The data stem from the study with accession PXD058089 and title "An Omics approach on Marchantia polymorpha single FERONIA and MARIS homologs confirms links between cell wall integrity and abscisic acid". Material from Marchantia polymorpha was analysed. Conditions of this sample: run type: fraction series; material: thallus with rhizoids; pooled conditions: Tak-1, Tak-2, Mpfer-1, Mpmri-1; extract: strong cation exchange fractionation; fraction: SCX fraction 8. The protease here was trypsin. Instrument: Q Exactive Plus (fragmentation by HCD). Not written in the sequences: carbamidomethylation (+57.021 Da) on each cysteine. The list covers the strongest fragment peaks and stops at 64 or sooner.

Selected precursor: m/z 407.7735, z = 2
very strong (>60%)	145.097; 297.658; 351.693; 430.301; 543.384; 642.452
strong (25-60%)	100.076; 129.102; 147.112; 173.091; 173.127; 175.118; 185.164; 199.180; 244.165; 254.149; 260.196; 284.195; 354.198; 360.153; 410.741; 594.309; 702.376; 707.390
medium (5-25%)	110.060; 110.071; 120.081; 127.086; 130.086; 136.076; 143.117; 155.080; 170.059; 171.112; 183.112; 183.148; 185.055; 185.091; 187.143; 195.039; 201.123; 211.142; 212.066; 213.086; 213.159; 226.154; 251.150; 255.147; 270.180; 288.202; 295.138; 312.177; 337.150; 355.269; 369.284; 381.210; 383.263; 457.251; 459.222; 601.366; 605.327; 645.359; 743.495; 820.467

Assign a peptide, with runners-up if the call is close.
ATVIGLIK
Conf.: fairly confident, 90%
Alternative assignments: ATVLGLLK - doubtful, 5%

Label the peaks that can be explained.
642.452 → y6
543.384 → y5
145.097 → a2
430.301 → y4
173.091 → b2
244.165 → a3
147.112 → y1
129.102 → y1-H2O
284.195 → int. IGL
260.196 → y2
254.149 → b3-H2O
383.263 → int. VIGL
270.180 → int. VIG
130.086 → y1-NH3
743.495 → y7
355.269 → y3-H2O
155.080 → b2-H2O

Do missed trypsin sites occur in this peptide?
No missed sites.